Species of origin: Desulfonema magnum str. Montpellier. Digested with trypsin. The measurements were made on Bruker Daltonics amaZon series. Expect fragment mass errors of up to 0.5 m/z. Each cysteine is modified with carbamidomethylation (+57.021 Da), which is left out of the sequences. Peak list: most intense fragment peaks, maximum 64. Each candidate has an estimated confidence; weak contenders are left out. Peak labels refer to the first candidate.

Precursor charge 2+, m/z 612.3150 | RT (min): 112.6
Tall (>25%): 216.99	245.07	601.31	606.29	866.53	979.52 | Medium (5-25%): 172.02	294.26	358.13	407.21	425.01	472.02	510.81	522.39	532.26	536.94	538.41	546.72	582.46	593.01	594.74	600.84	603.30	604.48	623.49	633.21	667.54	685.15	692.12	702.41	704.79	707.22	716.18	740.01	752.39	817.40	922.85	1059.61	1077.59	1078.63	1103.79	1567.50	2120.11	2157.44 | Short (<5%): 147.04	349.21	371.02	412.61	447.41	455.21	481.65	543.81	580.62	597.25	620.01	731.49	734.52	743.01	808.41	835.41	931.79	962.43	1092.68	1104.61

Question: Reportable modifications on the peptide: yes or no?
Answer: No reportable modification.

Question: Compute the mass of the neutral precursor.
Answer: From (m/z − 1.00728) × 2 we get 1222.615 Da.

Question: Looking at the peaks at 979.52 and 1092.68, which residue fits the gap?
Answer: The spacing of 113.16 matches leucine or isoleucine (L/I), whose residue mass is 113.08.

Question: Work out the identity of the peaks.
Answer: [(147.04, "y1 +K"), (294.26, "y2 +F"), (407.21, "y3 +L"), (522.39, "y4 +D"), (623.49, "y5 +T"), (752.39, "y6 +E"), (866.53, "y7 +N"), (979.52, "y8 +I"), (1092.68, "y9 +I"), (546.72, "y9++"), (245.07, "b2 +MI"), (358.13, "b3 +I"), (472.02, "b4 +N"), (601.31, "b5 +E"), (702.41, "b6 +T"), (817.40, "b7 +D"), (1077.59, "b9 +LF"), (606.29, "y5-NH3"), (734.52, "y6-H2O"), (962.43, "y8-NH3"), (455.21, "b4-NH3"), (685.15, "b6-NH3"), (1059.61, "b9-H2O"), (216.99, "a2"), (603.30, "p-H2O++"), (1078.63, "b9 iso1")]

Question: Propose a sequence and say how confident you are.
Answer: MIINETDLFK (prob. 99%)

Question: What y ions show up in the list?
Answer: y1, y2, y3, y4, y5, y6, y7, y8 and y9.

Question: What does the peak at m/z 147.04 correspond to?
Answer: The signal at m/z 147.04 corresponds to y1, namely the last residue (K), charge 1+.

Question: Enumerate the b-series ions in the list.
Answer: b2, b3, b4, b5, b6, b7 and b9.